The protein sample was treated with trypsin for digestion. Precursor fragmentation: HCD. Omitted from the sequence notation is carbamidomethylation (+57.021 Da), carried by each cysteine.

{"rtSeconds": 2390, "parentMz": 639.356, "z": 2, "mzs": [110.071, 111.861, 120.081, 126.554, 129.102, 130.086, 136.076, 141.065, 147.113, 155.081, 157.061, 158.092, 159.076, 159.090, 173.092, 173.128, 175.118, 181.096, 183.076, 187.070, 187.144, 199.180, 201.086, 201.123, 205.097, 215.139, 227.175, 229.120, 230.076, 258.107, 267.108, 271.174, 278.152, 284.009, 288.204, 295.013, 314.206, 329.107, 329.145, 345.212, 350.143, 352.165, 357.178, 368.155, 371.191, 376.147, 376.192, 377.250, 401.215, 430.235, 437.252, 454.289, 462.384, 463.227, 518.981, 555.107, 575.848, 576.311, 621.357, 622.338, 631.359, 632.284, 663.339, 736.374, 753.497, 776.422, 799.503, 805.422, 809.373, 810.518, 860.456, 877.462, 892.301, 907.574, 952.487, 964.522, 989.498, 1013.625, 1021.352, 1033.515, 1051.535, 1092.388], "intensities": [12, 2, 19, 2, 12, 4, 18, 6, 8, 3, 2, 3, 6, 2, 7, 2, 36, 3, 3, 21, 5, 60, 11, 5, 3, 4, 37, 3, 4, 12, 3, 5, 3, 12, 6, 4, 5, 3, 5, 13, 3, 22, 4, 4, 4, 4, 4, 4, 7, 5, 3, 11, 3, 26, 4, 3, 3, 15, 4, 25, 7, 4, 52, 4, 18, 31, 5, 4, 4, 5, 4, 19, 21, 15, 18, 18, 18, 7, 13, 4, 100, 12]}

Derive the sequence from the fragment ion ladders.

Since the precursor at m/z 639.356 has charge 2+, its neutral mass is 1276.697 Da.

The y ions, taken from the C-terminus, build up from water plus a proton (19.018):
y1 175.118: +156.100 = R
y3 376.192: +201.074 = a gap that fits N + S (order open)
y4 463.227: +87.035 = S
y5 576.311: +113.084 = L/I
y6 663.339: +87.028 = S
y7 776.422: +113.083 = L/I
y8 877.462: +101.040 = T
y10 1051.535: +174.073 = perhaps S + S
Beyond the last y ion, up to the whole peptide (MH+): 226.17 = perhaps L/I + L/I

We read the b series from the N-terminus, starting from a proton (1.007):
b2 227.175: +226.168 = perhaps L/I + L/I
b3 314.206: +87.031 = S

Given the precursor mass, the b ion at 314.206 and the y ion at 877.462 break bonds that are 87.04 apart: S

Sequence with mass gaps: [226.168]SSTLSLS[201.074]R. Each L may be isoleucine.

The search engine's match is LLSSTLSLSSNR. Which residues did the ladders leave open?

226.168 = LL (calculated 226.168)
201.074 = SN (calculated 201.075)
Total: 1276.699 Da calculated, 1276.697 Da from the precursor.

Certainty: 0.99
Peak identities: 158.092 y1-NH3, 173.128 internal LS-CO, 175.118 y1, 187.144 internal TL-CO, 199.180 a2, 201.123 internal LS, 215.139 internal TL, 227.175 b2, 314.206 b3, 376.192 y3, 430.235 y8-H2O²⁺, 463.227 y4, 576.311 y5, 663.339 y6, 776.422 y7, 860.456 y8-NH3, 877.462 y8, 1033.515 y10-H2O, 1051.535 y10